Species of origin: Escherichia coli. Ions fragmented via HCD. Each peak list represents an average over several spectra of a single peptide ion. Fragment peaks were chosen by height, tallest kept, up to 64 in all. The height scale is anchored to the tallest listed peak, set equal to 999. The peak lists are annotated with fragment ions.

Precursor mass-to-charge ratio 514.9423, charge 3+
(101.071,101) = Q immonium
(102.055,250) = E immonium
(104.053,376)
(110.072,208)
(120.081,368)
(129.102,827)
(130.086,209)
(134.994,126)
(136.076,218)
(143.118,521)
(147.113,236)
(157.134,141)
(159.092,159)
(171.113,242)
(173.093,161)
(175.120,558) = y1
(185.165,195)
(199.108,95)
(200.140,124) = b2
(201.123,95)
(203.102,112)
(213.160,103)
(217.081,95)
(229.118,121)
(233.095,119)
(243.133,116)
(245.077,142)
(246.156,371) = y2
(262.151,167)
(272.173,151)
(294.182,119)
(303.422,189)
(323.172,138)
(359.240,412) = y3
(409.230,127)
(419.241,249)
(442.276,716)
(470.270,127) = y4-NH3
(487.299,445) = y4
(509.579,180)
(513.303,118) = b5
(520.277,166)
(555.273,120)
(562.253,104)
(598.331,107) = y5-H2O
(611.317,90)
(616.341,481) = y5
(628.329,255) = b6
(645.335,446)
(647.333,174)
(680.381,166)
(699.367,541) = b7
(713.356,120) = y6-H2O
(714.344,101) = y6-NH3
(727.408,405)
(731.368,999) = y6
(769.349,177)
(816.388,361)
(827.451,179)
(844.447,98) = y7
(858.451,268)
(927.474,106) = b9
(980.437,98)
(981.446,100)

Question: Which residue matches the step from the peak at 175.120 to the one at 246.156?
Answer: Gap: 71.036 | Match: alanine (A) | Residue mass: 71.037

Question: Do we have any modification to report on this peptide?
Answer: No reportable modification.

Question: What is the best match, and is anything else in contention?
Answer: AKAELDALDEQIAR
Confidence: 99%
Close rivals: none found

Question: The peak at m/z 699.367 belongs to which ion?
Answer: That's b7 at m/z 699.367, in other words the first 7 residues (AKAELDA), charge 1+.

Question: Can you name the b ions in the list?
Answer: b2, b5, b6, b7 and b9.